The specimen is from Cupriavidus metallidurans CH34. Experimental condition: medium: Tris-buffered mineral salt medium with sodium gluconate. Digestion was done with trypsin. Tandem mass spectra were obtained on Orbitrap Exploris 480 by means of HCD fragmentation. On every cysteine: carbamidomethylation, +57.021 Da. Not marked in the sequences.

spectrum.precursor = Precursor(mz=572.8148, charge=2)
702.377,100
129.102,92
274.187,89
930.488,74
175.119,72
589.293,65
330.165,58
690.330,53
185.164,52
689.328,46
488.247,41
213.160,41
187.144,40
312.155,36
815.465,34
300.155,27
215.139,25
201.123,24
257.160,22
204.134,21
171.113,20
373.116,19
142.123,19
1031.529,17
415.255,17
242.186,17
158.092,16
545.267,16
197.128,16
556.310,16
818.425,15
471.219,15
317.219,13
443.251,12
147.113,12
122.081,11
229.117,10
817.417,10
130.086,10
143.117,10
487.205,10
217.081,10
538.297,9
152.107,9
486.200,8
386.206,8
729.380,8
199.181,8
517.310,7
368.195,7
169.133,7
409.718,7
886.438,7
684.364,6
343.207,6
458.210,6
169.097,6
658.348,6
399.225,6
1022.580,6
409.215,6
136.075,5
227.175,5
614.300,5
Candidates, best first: {"LTDIITPSER": "99%"}
PTMs: none
Source protein: Flagellar motor switch protein FliN (fliN, Q1LCG8)
Residues: 141-150
Ion assignments: y6 at 702.377, y8 at 930.488, y1 at 175.119, y5 at 589.293, b3 at 330.165, y4 at 488.247, a2 at 187.144, b3-H2O at 312.155, y7 at 815.465, b2 at 215.139, internal DI-CO at 201.123, y9 at 1031.529, a4 at 415.255, y1-NH3 at 158.092, b2-H2O at 197.128, y4-NH3 at 471.219, b4 at 443.251, internal DI at 229.117, internal TD at 217.081, internal II-CO at 199.181, y6-H2O at 684.364, y7-H2O++ at 399.225, internal II at 227.175